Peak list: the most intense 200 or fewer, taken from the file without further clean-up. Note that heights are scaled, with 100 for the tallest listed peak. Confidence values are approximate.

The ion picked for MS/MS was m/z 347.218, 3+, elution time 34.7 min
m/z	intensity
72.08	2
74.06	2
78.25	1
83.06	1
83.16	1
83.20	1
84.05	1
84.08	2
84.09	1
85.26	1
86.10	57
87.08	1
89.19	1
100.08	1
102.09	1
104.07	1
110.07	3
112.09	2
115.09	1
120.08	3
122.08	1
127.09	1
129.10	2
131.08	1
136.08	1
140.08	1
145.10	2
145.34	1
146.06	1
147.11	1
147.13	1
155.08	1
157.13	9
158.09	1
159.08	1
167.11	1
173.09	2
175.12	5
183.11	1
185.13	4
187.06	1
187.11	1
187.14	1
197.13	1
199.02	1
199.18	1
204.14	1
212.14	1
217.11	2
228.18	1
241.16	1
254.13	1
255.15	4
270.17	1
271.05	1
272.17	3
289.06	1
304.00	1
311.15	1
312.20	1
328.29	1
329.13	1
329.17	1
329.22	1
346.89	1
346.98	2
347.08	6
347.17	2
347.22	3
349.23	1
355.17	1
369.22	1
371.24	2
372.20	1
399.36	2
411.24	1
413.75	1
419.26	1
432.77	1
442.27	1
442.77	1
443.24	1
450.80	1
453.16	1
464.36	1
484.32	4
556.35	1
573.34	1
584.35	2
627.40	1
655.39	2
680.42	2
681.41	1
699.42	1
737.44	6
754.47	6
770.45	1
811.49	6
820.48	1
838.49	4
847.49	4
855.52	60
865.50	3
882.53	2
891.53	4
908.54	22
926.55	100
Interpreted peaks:
  926.55 y9
  855.52 y8
  86.10 imm L/I
  908.54 y9-H2O
  157.13 a2
  737.44 y7-NH3
  754.47 y7
  175.12 y1
  838.49 y8-NH3
  255.15 y2-NH3
  484.32 y4
  185.13 b2
  272.17 y2
  347.22 p+++
  371.24 y3
  112.09 imm R-NH3
  72.08 imm V
  680.42 y6-NH3
  173.09 int(AT)
  74.06 imm T
  145.10 int(AT-CO)
  159.08 int(TG)
  419.26 y8-H2O++
  155.08 int(AT-H2O)
  158.09 y1-NH3
  197.13 int(VP)
  372.20 int(TGGR)
  349.23 y6++
  369.22 y7-NH3++
  312.20 y5-NH3++
  131.08 int(TG-CO)
Peptide call: IATGGRIVPR
Confidence: almost certain, 99%
Competing matches: none
Modified residues: none
Molecular formula: C45H82N16O12
Monoisotopic mass: 1038.6298 Da
Bonds covered: 8 of 9
From protein: T-complex protein 1 subunit epsilon (CCT5, P48643)

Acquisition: This one is from Homo sapiens. Sample details: extract: MHC class I immunoprecipitated peptides. The samples were not digested with a protease. Recorded on orbitrap.